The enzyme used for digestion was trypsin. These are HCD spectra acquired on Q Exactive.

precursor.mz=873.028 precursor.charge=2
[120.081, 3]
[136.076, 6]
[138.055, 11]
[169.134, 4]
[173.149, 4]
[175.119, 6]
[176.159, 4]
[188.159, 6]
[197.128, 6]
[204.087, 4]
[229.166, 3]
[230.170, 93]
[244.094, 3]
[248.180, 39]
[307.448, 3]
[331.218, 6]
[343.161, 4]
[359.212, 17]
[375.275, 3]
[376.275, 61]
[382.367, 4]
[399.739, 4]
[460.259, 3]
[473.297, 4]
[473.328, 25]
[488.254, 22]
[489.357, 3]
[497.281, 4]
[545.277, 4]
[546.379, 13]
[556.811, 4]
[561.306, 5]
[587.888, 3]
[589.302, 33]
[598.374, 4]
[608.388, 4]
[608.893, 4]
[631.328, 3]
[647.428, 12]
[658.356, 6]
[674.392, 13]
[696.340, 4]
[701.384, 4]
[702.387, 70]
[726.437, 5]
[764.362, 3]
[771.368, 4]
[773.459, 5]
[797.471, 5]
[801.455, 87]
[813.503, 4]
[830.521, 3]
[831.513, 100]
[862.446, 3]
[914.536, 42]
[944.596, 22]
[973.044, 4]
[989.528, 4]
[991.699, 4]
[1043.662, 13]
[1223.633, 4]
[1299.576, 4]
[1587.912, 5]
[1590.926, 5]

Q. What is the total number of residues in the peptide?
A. Its length is 12 residues.

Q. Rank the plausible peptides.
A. (+229.16)-EETLVIPSTGIK(+229.16)
Est. probability: 0.99
Also possible: none

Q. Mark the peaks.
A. 230.170 cleaved tag, 331.218 a1, 343.161 internal PSTG, 359.212 b1, 376.275 y1, 460.259 a2, 488.254 b2, 489.357 y2, 546.379 y3, 561.306 a3, 589.302 b3, 647.428 y4, 674.392 a4, 702.387 b4, 773.459 a5, 801.455 b5, 813.503 y6-H2O, 831.513 y6, 914.536 b6, 944.596 y7, 1043.662 y8